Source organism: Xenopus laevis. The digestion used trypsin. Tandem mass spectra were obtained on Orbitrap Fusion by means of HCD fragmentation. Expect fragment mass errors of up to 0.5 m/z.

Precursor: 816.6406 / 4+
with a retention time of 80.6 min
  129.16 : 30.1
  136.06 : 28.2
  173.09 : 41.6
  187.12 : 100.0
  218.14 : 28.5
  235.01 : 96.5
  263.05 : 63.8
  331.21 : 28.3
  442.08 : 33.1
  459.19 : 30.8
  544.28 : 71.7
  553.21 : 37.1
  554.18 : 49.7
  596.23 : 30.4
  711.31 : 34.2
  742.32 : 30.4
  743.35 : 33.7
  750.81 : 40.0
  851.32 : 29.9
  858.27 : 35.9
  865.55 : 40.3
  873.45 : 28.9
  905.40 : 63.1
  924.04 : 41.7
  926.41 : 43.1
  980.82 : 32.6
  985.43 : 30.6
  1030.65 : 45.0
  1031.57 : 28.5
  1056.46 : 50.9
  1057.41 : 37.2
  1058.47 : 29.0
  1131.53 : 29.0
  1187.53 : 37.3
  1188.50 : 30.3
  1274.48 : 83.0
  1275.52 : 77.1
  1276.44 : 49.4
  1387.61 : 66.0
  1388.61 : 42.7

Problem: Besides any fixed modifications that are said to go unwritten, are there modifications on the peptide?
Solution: None.

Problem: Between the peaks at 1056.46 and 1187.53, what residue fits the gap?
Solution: The step is 131.07; methionine (M) has residue mass 131.04 and matches it.

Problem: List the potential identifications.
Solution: MMVDKDGQVTVTNDGATILSMMDVDHQIAK
Estimated probability: 0.99
Competing matches: none close

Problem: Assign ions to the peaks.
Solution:
y1-H2O 129.16
y2 218.14
a2 235.01
b2 263.05
y3 331.21
y4 459.19
b10++ 553.21
y5 596.23
y6 711.31
y13++ 750.81
y16++ 865.55
b17-H2O++ 873.45
b8 905.40
y19++ 1030.65
y9 1056.46
y9 M+1 1057.41
y10 1187.53
y10 M+1 1188.50
y11 1274.48
y11 M+1 1275.52
y12 1387.61
y12 M+1 1388.61

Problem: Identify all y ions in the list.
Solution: y2, y3, y4, y5, y6, y9, y10, y11, y12, y13, y16 and y19.

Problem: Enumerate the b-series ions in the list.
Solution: b2, b8 and b10.